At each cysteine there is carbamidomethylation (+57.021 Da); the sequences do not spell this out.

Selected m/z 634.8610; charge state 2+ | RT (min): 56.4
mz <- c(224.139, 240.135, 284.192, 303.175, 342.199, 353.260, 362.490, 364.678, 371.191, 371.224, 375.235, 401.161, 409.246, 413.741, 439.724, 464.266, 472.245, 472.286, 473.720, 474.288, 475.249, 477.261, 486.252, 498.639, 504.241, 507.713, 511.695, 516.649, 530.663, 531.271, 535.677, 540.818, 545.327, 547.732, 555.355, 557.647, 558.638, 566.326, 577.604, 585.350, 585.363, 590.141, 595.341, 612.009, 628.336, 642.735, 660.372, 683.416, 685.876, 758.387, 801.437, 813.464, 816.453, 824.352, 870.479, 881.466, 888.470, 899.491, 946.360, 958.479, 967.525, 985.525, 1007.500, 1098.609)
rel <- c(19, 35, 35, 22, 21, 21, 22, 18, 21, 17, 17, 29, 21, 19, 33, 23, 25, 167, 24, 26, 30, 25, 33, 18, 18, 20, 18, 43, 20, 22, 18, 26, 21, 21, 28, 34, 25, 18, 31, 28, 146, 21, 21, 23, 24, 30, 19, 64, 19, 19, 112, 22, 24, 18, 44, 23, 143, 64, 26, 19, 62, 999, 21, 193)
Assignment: AVIPSTDIPISR [confident]
Precursor error: -4.8 ppm | Bond coverage: 7 of 11 | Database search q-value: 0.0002 | Protein match: Proline rich 11 (PRR11, A0AAA9TJK8) | Location: 56-67 | Observed mass: 1267.707 Da | Order taken from the database: A1-V2, T6-D7, I10-R12
Marked peaks: 284.192 b3, 375.235 y3, 401.161 PSTD internal, 472.286 y4, 585.363 y5, 801.437 y7, 870.479 y8-H2O, 888.470 y8, 967.525 y9-H2O, 985.525 y9, 1098.609 y10

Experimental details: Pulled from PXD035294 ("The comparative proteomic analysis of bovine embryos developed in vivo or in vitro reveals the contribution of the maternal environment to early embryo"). Source organism: Bos taurus. Digestion: trypsin. Data acquired on timsTOF.